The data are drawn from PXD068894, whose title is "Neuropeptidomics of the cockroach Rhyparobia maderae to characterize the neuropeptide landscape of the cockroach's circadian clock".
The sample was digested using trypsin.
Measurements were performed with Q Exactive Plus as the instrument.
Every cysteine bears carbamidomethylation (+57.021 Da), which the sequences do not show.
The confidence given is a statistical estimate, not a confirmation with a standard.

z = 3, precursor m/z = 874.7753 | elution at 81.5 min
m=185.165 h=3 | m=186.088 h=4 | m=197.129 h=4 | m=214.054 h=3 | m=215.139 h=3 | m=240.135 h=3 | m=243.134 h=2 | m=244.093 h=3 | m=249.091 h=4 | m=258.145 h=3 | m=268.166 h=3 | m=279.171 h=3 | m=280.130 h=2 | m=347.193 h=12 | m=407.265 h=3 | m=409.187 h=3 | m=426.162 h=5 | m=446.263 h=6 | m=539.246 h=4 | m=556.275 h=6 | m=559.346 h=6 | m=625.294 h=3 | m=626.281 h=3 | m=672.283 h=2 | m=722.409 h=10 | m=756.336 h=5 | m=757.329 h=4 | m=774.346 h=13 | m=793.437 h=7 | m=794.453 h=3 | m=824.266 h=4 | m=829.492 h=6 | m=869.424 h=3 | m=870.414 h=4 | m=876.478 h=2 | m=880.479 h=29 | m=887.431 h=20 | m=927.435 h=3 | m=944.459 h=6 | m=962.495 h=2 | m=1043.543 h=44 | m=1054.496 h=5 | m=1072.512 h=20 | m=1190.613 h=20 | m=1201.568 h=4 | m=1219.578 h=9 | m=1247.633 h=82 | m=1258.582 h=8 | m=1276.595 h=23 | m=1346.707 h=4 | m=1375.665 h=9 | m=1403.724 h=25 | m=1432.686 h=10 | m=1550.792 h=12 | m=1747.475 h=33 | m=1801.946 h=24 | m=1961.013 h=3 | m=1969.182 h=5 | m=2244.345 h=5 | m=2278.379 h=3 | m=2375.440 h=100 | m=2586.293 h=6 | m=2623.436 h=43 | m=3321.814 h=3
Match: QAGADISMIGQFGVGFYSAYLVAEK (0.99)
PTMs: none
Molecular formula: C120H180N28O36S
Theoretical neutral mass: 2621.2836 Da
Precursor error: +7.8 ppm
Explained intensity: 59%
Bonds covered: 15 of 24
Cleavage: one end was not made by the enzyme
Residues the ladder does not order: Q1-I6, S7-M8, S18-A19, A23-K25
Fragment assignments: {"int. GQ": 186.088, "int. GAD": 244.093, "y2-H2O": 258.145, "y3": 347.193, "b5-NH3": 426.162, "y4": 446.263, "b6-NH3": 539.246, "b6": 556.275, "y5": 559.346, "b7-H2O": 625.294, "b7-NH3": 626.281, "y6": 722.409, "b8-H2O": 756.336, "b8": 774.346, "b9-H2O": 869.424, "y8": 880.479, "b9": 887.431, "b10-NH3": 927.435, "b10": 944.459, "y9": 1043.543, "b11-H2O": 1054.496, "b11": 1072.512, "y10": 1190.613, "b12-H2O": 1201.568, "b12": 1219.578, "y11": 1247.633, "b13-H2O": 1258.582, "b13": 1276.595, "y12": 1346.707, "b14": 1375.665, "y13": 1403.724, "b15": 1432.686, "y14": 1550.792}